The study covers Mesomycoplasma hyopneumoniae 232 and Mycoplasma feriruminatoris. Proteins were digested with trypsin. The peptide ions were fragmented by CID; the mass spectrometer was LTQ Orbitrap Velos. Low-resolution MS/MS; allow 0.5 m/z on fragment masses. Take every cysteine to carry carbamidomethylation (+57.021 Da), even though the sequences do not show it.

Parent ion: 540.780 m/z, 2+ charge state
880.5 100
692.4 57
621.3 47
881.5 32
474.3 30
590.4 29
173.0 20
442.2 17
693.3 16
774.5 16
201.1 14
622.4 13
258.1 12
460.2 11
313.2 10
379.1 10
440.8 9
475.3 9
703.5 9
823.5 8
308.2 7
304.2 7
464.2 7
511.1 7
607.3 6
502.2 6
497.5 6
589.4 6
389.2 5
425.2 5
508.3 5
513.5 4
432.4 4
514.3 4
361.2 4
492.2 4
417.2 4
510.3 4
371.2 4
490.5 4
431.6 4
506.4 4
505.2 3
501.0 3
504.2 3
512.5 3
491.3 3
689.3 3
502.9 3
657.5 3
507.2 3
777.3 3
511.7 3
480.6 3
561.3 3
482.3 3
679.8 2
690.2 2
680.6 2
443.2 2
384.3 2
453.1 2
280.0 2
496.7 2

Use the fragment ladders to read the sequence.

At charge 2+, a precursor m/z of 540.780 gives a neutral mass of 1079.545 Da.

y series read C-terminus first; origin at water plus a proton (19.018):
y2 304.2: +285.2 = a gap (could be E + R, or V + W, in either order)
y3 417.2: +113.0 = L/I
y4 474.3: +57.1 = G
y5 621.3: +147.0 = F
y6 692.4: +71.1 = A
y8 880.5: +188.1 = a gap (could be G + M, or S + T, in either order)
From the last y ion to the whole peptide (MH+): 200.1 = a gap (could be A + E, or L/I + S, or T + V, in either order)

b series, N-terminal residue first, counted from a proton (1.007):
b2 201.1: +200.1 = a gap (could be A + E, or L/I + S, or T + V, in either order)
b3 258.1: +57.0 = G
b4 389.2: +131.1 = M
b5 460.2: +71.0 = A
b6 607.3: +147.1 = F

What the steps support is <200.1>GMAFGL<285.2>; they leave the rest open. Leu and Ile weigh the same, so both are written L.

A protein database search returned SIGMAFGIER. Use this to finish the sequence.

200.1 Da is SI, whose residues add up to 200.116.
285.2 Da is ER, whose residues add up to 285.144.
Calculated mass 1079.543 Da; observed 1079.545 Da.

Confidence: firm, 99%
Peak assignments:
880.5: y8+
692.4: y6+
621.3: y5+
881.5: y8+ 13C
474.3: y4+
173.0: a2+
442.2: b5-H2O+
693.3: y6+ 13C
201.1: b2+
622.4: y5+ 13C
258.1: b3+
460.2: b5+
440.8: y8++
475.3: y4+ 13C
304.2: y2+
607.3: b6+
589.4: b6-H2O+
389.2: b4+
361.2: a4+
417.2: y3+
371.2: b4-H2O+
443.2: b5-H2O+ 13C